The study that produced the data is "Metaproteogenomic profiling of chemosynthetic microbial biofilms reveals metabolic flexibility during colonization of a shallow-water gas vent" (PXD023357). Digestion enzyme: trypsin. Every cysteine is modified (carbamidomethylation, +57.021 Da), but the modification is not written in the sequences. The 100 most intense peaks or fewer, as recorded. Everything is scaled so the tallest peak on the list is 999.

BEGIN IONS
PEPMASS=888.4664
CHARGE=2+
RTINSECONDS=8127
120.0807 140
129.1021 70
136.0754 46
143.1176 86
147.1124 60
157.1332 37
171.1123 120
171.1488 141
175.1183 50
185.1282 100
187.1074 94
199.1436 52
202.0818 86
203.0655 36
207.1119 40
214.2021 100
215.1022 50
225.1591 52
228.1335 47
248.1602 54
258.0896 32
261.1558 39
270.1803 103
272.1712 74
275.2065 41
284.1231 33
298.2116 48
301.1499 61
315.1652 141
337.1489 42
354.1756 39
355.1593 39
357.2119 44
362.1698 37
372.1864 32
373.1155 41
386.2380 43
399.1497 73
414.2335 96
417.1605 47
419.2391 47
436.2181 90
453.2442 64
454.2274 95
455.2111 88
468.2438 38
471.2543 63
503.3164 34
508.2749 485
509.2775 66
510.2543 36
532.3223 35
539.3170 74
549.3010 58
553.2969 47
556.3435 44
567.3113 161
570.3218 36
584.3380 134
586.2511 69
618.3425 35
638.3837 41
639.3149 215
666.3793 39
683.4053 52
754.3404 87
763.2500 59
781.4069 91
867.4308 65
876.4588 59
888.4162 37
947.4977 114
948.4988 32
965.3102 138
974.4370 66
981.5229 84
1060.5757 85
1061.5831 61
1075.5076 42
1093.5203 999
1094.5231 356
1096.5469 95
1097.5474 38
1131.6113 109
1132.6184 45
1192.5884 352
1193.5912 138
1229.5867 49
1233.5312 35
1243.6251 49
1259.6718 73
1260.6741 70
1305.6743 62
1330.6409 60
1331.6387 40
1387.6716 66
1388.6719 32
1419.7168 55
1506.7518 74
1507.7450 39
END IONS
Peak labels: 147.1124 (y(1)) | 248.1602 (y(2)) | 508.2749 (y(4)) | 639.3149 (y(5)) | 754.3404 (y(6)) | 867.4308 (y(7)) | 1093.5203 (y(9)) | 1192.5884 (y(10)) | 1305.6743 (y(11)) | 1419.7168 (y(12)) | 1506.7518 (y(13)) | 171.1123 (b(2)) | 270.1803 (b(3)) | 357.2119 (b(4)) | 471.2543 (b(5)) | 584.3380 (b(6)) | 683.4053 (b(7)) | 129.1021 (y(1)-18) | 1075.5076 (y(9)-18) | 453.2442 (b(5)-18) | 454.2274 (b(5)-17) | 567.3113 (b(6)-17) | 666.3793 (b(7)-17) | 143.1176 (a(2)) | 556.3435 (a(6)) | 187.1074 (internal-VS) | 202.0818 (internal-SN) | 228.1335 (internal-NI) | 301.1499 (internal-VSN) | 315.1652 (internal-SNI) | 362.1698 (internal-PYT) | 414.2335 (internal-IVSN) | 455.2111 (internal-PEID) | 586.2511 (internal-PEIDM) | 136.0754 (Imm-Y) | 509.2775 (y(4) M+1) | 1094.5231 (y(9) M+1) | 1193.5912 (y(10) M+1) | 1507.7450 (y(13) M+1)
Interpretation: GIVSNIVPEIDMPYTK
Confidence: 99%
Alternatives: n/a
Elemental formula: C80H130N18O25S | Calculated monoisotopic mass: 1774.9175 Da | Mass error: +0.4 ppm | Intensity explained: 58% | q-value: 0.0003 | Precursor neutral mass: 1774.918 Da | Residues the ladder does not order: G1-I2, P8-E9, P13-Y14